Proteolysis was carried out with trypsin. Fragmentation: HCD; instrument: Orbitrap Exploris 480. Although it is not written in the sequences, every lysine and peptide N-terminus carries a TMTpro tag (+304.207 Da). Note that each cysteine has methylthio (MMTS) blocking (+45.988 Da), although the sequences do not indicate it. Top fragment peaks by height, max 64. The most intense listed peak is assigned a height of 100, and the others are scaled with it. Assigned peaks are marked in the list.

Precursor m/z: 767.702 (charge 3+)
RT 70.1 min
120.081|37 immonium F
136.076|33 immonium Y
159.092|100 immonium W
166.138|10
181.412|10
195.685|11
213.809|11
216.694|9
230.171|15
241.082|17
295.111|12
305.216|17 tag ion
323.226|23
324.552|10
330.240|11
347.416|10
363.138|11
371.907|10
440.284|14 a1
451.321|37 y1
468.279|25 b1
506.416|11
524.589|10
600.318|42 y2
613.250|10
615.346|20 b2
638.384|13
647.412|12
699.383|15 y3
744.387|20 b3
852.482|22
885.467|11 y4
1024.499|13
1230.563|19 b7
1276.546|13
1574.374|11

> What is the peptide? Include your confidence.
1. YFEQENDWWVCK (0.99)